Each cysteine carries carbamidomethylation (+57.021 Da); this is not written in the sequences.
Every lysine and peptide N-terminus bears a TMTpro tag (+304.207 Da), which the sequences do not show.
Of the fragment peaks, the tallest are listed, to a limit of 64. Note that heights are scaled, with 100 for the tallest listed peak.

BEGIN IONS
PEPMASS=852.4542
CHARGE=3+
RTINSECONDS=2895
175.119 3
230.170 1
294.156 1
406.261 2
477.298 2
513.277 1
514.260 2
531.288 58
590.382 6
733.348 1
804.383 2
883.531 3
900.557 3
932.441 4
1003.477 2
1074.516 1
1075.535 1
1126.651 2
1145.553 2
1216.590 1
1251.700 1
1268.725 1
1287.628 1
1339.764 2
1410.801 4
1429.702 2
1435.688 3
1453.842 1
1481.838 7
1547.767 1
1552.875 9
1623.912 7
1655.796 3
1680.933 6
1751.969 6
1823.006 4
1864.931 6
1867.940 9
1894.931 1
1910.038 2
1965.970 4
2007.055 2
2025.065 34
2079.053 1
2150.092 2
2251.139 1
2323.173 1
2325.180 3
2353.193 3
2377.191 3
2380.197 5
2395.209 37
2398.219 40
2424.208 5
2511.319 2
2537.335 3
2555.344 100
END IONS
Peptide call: TALPGRPEAAAAAAAGAASDPATSR
Probability: 99%
Chemical formula: C101[13C]7H180N32[15N]2O37
Monoisotopic mass: 2554.3424 Da
Share of listed intensity explained: 70%
Backbone bonds with an ion: 17 of 24
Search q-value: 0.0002
Taxon: Rattus norvegicus
Residues the ladder does not order: P4-R6, P7-E8, P21-S24
Matched peaks: 2555.344: parent; 531.288: y5; 2025.065: b20; 1552.875: b14; 1481.838: b13; 1623.912: b15; 1680.933: b16; 590.382: b3; 1751.969: b17; 1410.801: b12; 1823.006: b18; 1965.970: y22; 932.441: y10; 900.557: b6; 1655.796: y19; 175.119: y1; 883.531: b6-NH3; 514.260: y5-NH3; 1339.764: b11; 1003.477: y11; 477.298: b2; 2150.092: y24; 2007.055: b20-H2O; 1145.553: y13; 1126.651: b8; 1910.038: b19; 406.261: b1; 1429.702: y17; 804.383: y8; 1074.516: y12; 1216.590: y14; 2079.053: y23; 1268.725: b10; 513.277: y5-H2O; 1251.700: b10-NH3; 733.348: y7; 1287.628: y15; 1453.842: a13

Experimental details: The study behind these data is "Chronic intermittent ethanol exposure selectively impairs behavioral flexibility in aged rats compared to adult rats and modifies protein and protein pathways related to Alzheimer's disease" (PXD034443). Sample: Rattus norvegicus. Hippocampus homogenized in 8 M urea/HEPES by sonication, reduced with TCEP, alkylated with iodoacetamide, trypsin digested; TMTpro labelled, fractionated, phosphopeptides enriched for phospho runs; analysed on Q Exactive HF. Recorded for this sample: material: hippocampus; time: aged (70 weeks old at start); tmt mix: ethanol gavage and water gavage rats; fraction: 22. Proteins were subjected to digestion with trypsin. Tandem mass spectra were obtained on Q Exactive HF.